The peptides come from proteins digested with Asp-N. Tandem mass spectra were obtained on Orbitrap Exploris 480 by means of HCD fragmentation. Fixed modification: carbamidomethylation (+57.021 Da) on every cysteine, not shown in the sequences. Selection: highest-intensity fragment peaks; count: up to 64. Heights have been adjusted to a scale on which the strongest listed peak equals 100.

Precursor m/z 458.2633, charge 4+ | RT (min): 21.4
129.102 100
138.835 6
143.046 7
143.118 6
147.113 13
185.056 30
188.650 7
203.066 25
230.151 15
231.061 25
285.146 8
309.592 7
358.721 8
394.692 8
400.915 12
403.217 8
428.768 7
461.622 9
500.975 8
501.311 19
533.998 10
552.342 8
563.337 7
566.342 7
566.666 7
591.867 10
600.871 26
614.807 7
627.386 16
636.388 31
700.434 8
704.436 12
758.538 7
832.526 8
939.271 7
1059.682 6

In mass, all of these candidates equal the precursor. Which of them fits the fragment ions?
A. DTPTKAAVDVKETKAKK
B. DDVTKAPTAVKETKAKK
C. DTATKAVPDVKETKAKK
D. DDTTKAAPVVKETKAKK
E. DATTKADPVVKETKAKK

Candidate B: DDVTKAPTAVKETKAKK.

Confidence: confident
Peaks accounted for:
m/z 129.102: y1-H2O
m/z 147.113: y1
m/z 203.066: a2
m/z 230.151: int TK
m/z 231.061: b2
m/z 400.915: y11+++
m/z 500.975: y14+++
m/z 533.998: y15+++
m/z 552.342: y10++
m/z 591.867: y11-H2O++
m/z 600.871: y11++
m/z 627.386: y12-H2O++
m/z 636.388: y12++
m/z 700.434: y13++
m/z 704.436: y6
m/z 832.526: y7